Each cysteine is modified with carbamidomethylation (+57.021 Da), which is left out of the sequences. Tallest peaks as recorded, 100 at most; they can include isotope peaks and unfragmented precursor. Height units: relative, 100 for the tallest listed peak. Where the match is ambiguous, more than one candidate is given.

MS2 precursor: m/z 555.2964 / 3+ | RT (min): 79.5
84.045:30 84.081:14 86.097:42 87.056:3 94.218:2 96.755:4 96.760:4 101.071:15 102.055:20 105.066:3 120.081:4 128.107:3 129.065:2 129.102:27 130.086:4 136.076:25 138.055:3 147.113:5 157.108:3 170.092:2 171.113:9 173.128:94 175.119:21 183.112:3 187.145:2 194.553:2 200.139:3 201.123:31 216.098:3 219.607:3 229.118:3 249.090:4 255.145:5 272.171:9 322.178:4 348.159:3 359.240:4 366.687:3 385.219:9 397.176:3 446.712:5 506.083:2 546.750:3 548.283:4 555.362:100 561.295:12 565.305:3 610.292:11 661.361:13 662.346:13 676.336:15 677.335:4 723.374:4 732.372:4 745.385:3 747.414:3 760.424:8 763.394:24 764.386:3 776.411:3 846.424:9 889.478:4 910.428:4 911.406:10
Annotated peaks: 86.10 [L/I immonium], 84.05 [E-H2O immonium], 136.08 [Y immonium], 175.12 [y1+], 102.06 [E immonium], 101.07 [Q immonium], 676.34 [b5+], 84.08 [K-NH3 immonium], 661.36 [y5+], 385.22 [b3+], 760.42 [y6+], 322.18 [y5-H2O++], 677.34 [b5+ iso1], 548.28 [b4+], 889.48 [y7+], 157.11 [y1-H2O+], 745.39 [b12++]
Peptide matches:
1. RLDYQVEVEQTKR | firm, 99%
Elemental formula: C71H118N22O24
Monoisotopic mass: 1662.8689 Da
Error: -0.9 ppm
Share of listed intensity explained: 34%
Bond coverage: 7 of 12
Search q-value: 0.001
Observed mass: 1662.867 Da
Order taken from the database: R1-D3, E9-K12
Looks chimeric with: SIM(ox)TTSDIAR, 2+, precursor 555.78. Ions: 201.12 [b2+], 348.16 [b3+], 359.24 [y3+], 561.30 [y5+], 662.35 [y6+], 763.39 [y7+], 910.43 [y8+]

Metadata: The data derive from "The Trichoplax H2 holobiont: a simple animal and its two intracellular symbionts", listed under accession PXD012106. The sample was sourced from Trichoplax sp. H2. Sample conditions: material: whole animals. Proteolysis was carried out with trypsin. The measurements used Q Exactive as the mass spectrometer and HCD for fragmentation.